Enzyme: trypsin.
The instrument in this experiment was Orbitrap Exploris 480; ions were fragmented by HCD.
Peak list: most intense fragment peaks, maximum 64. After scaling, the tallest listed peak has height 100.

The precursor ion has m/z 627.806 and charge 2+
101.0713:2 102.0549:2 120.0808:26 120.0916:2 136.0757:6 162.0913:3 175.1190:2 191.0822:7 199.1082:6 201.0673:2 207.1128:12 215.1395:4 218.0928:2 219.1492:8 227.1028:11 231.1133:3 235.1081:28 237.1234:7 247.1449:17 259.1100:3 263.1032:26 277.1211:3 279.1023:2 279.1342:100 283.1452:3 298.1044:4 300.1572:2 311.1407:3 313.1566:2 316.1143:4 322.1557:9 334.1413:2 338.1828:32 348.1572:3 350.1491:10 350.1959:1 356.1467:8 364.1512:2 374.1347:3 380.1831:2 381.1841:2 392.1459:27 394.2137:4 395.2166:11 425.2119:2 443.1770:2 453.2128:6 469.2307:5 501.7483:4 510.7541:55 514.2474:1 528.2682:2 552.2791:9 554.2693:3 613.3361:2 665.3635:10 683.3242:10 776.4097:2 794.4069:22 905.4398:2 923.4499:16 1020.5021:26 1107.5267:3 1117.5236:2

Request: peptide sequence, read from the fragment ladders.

Since the precursor at m/z 627.806 has charge 2+, its neutral mass is 1253.597 Da.

y series from the C-terminal end, starting value H2O + H+ (19.018):
y1 175.1190: +156.1012 = R
y2 338.1828: +163.0638 = Y
y3 453.2128: +115.0300 = D
y4 552.2791: +99.0663 = V
y5 665.3635: +113.0844 = L/I
y6 794.4069: +129.0434 = E
y7 923.4499: +129.0430 = E
y8 1020.5021: +97.0522 = P
y9 1107.5267: +87.0246 = S
The last y ion falls 147.08 short of MH+, which corresponds to F

The peptide in the match is FSPEELVDYR, at 1253.593 Da by calculation. The masses do not tell L from I, so that choice is not read from the ladders.

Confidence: very strong
Peak labels:
102.0549 → Imm-E
120.0808 → Imm-F
136.0757 → Imm-Y
175.1190 → y1
199.1082 → internal-PE-CO
207.1128 → a2
227.1028 → internal-PE
235.1081 → b2
338.1828 → y2
356.1467 → internal-PEE
443.1770 → internal-SPEE
453.2128 → y3
469.2307 → internal-PEEL
501.7483 → y8-H2O²⁺
510.7541 → y8²⁺
552.2791 → y4
554.2693 → y9²⁺
665.3635 → y5
683.3242 → internal-PEELVD
794.4069 → y6
905.4398 → y7-H2O
923.4499 → y7
1020.5021 → y8
1107.5267 → y9